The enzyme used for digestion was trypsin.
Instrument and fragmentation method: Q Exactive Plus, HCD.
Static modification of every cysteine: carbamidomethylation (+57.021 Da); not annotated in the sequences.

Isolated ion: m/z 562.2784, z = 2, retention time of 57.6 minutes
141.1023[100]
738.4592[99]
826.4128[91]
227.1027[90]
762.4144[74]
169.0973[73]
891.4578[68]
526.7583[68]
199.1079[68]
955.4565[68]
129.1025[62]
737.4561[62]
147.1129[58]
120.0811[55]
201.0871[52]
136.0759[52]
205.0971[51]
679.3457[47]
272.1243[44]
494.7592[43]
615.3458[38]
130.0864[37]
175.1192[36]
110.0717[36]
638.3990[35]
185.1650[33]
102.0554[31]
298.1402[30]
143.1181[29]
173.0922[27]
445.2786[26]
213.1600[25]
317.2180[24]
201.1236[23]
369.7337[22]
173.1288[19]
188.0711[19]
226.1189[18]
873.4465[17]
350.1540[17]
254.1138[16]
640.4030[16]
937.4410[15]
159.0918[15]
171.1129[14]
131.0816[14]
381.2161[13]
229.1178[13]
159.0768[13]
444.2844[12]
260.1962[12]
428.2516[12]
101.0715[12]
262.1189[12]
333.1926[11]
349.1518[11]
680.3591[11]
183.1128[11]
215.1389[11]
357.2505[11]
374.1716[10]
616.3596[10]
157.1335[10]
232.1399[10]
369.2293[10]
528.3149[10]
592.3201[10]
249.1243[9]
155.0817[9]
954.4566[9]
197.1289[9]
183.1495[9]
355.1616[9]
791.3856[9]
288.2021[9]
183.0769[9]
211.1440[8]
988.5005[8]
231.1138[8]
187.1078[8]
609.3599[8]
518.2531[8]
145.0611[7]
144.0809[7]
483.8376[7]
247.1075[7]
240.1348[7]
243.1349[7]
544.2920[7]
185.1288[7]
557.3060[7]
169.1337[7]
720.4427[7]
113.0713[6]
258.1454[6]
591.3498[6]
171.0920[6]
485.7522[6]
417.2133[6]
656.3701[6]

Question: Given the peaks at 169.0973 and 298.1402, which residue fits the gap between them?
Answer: Gap of 129.0429 observed, consistent with residue mass 129.0426 for glutamate (E).

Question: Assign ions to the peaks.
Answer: {"y1 +K": 147.1129, "y2 +L": 260.1962, "y3 +G": 317.2180, "y4 +Q": 445.2786, "y6 +SM(ox)": 679.3457, "y7 +F": 826.4128, "y8 +E": 955.4565, "y9^2 +P": 526.7583, "b2 +AP": 169.0973, "b3 +E": 298.1402, "y1-H2O": 129.1025, "y1-NH3": 130.0864, "y4-NH3": 428.2516, "y5-CH4SO": 528.3149, "y6-CH4SO": 615.3458, "y7-CH4SO": 762.4144, "y8-CH4SO": 891.4578, "y8-H2O": 937.4410, "y9-CH4SO^2": 494.7592, "a2": 141.1023, "int(PEF)": 374.1716, "Imm-Q": 101.0715, "Imm-E": 102.0554, "Imm-F": 120.0811}

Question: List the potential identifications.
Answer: APEFSM(ox)QGLK [99%]
Likely co-fragmented peptide: EAALPPVSPLK (2+, m/z 561.33): b2 201.0871, b3 272.1243, y3 357.2505, y4 444.2844, y6 640.4030, y7 737.4561